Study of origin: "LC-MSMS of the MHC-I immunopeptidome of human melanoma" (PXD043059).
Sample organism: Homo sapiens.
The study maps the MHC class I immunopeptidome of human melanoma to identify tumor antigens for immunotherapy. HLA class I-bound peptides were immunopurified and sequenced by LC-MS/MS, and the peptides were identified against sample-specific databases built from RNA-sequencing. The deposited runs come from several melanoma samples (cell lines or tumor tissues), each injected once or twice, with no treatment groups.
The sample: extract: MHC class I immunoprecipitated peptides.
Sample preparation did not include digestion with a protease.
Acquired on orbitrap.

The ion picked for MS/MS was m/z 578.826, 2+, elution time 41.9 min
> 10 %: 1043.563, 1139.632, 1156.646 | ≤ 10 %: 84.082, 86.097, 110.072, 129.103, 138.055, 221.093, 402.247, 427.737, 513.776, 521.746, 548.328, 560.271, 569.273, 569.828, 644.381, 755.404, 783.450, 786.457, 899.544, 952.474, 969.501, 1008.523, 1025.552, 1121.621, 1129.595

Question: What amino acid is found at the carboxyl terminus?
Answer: L/I, that is, leucine or isoleucine.

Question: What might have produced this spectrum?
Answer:
  QEVRLENRI 0.99

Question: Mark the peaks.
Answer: L/I immonium 86.097, y3 402.247, y5 644.381, b6 755.404, y6-NH3 783.450, y7 899.544, b8-NH3 1008.523, b8 1025.552, precursor 1156.646

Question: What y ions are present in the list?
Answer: y3, y5 and y7.